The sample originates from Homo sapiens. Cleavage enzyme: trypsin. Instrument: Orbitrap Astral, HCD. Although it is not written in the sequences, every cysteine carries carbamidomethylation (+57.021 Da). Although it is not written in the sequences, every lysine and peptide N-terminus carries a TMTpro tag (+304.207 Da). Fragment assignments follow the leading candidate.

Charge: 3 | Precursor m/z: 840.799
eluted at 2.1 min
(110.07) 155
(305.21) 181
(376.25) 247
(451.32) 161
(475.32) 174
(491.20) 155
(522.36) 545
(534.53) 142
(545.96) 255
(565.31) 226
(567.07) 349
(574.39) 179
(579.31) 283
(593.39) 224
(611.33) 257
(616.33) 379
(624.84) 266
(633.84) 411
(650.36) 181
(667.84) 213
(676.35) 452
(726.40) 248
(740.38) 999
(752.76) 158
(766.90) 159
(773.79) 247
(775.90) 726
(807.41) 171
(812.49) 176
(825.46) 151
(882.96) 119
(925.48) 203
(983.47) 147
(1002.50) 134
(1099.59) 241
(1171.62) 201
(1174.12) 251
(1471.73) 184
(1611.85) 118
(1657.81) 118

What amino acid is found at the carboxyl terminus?
Lysine (K)

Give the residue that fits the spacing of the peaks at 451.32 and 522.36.
The residue mass of alanine (A) is 71.04, which matches the gap of 71.04.

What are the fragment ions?
Imm-H	110.07
tag ion	305.21
b_1	376.25
y_1	451.32
b_2	475.32
y_2	522.36
b_3	574.39
b_9(2+)	579.31
y_3	593.39
b_11-NH3(2+)	667.84
b_11(2+)	676.35
b_12(2+)	740.38
b_13-H2O(2+)	766.90
b_13(2+)	775.90
b_5	812.49
b_15(2+)	882.96

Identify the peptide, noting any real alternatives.
AVVTHSSGNHGQALTYAAK
ID confidence: near certain

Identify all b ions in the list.
b1, b2, b3, b5, b9, b11, b12, b13 and b15.